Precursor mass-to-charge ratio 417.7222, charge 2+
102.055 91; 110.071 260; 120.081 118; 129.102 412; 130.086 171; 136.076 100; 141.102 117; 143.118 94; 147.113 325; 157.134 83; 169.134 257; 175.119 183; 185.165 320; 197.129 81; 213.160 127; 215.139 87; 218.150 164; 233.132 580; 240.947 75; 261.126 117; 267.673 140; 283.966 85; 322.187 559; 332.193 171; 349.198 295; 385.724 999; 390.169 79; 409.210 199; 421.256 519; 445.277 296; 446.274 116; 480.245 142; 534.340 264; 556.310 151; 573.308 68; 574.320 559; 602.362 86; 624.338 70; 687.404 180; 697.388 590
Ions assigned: y1 +K = 147.113, y2 +A = 218.150, y3 +N = 332.193, y4 +L = 445.277, y5 +E = 574.320, y6 +L = 687.404, b2 +M[Oxidation]L = 261.126, b3 +E = 390.169, y1-18 = 129.102, y1-17 = 130.086, y5-18 = 556.310, b2-64 = 197.129, b6-64 = 624.338, a2 = 233.132, precursor-64^2 = 385.724, precursor-17^2 = 409.210, immonium E = 102.055
ID: M[Oxidation]LELNAK (prob. 99%)
Molecular formula: C35H63N9O12S
Monoisotopic mass: 833.4317 Da
Cleavages seen: 6 of 6
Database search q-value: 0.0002

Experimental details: The proteins were cleaved with trypsin. Spectra were recorded on Orbitrap Exploris 480 using HCD fragmentation.